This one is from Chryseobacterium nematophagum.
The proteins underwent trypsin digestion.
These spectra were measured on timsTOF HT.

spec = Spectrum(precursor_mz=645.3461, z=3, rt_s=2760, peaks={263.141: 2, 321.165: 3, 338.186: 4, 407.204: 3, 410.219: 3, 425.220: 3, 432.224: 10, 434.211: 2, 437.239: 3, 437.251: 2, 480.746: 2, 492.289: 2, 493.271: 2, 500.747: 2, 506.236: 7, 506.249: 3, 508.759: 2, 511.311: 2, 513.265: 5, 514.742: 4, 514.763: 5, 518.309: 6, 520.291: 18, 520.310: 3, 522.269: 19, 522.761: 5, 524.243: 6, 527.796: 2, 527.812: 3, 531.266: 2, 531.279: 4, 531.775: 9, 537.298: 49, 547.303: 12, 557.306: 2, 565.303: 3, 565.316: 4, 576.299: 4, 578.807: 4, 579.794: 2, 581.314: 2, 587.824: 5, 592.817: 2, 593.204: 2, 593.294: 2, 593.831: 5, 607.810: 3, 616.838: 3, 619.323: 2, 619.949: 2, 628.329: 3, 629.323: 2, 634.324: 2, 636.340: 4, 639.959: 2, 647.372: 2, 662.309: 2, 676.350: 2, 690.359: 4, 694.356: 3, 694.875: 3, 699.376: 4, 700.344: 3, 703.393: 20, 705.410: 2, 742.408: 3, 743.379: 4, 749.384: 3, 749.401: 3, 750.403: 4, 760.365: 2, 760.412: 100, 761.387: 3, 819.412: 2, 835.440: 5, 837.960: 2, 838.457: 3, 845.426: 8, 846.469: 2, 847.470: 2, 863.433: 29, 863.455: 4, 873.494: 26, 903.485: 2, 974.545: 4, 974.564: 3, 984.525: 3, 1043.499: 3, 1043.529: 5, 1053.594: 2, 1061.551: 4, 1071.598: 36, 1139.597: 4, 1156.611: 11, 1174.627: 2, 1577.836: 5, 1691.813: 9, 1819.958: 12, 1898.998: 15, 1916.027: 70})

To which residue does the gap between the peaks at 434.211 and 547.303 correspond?
The two peaks differ by 113.092; this matches leucine or isoleucine (L/I), residue mass 113.084.

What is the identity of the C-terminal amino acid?
The residue is arginine (R).

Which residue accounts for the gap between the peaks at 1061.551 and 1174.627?
With a residue mass of 113.084, leucine or isoleucine (L/I) matches the gap of 113.076.

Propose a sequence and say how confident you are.
SHLSIPNNPTLGGVLQMR
Estimated confidence: 0.99

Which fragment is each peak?
338.186 (b3); 407.204 (b4-H2O); 425.220 (b4); 432.224 (b8++); 434.211 (y3); 437.251 (y8++); 480.746 (b9++); 520.291 (b5-H2O); 522.269 (b10-H2O++); 522.761 (b10-NH3++); 524.243 (int(PNNPT)); 527.796 (y10-NH3++); 531.266 (b10++); 547.303 (y4); 578.807 (b11-H2O++); 587.824 (b11++); 607.810 (b12-NH3++); 690.359 (y13-NH3++); 694.356 (b14++); 703.393 (y6); 742.408 (b15-NH3++); 743.379 (y7-NH3); 749.401 (b7); 760.412 (y7); 835.440 (a8); 845.426 (b8-H2O); 846.469 (y16-H2O++); 863.433 (b8); 873.494 (y8); 974.545 (y9); 1043.529 (b10-H2O); 1053.594 (y10-H2O); 1061.551 (b10); 1071.598 (y10); 1156.611 (b11-H2O); 1174.627 (b11)

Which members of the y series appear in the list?
y3, y4, y6, y7, y8, y9 and y10.

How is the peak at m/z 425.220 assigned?
m/z 425.220 = b4; the first 4 residues (SHLS), charge 1+.

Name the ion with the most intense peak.
m/z 760.412 is due to y7, that is, the last 7 residues (GGVLQMR), charge 1+.

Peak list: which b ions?
b3, b4, b7, b8, b9, b10, b11 and b14.